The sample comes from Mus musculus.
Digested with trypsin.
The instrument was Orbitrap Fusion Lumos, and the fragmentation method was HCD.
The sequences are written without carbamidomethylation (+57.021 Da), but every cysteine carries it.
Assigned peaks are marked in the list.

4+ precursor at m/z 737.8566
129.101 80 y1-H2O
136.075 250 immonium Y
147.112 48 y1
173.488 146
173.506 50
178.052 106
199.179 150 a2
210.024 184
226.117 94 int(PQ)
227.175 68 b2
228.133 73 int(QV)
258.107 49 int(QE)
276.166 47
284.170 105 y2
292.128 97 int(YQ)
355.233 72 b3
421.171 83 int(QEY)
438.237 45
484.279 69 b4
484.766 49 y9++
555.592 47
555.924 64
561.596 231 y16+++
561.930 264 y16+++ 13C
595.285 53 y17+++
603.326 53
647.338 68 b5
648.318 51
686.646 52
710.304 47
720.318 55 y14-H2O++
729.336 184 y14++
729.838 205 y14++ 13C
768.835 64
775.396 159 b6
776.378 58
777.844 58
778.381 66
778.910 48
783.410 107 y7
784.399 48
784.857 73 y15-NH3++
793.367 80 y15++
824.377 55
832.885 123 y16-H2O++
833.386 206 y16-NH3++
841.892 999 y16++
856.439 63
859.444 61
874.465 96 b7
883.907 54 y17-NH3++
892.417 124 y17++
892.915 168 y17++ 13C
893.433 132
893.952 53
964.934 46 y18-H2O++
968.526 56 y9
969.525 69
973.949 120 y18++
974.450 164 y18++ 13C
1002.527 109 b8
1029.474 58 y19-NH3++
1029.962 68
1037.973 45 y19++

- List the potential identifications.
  {"ILQEYQVQYTPQGDSDDGKGNQTVHK": 0.99}

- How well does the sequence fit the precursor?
  That is an error of +0.8 ppm, since the calculated m/z is 737.8560.

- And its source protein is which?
  Glutaminase kidney isoform, mitochondrial (Gls, D3Z7P3), residues 643 to 668.

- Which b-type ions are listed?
  b2, b3, b4, b5, b6, b7 and b8.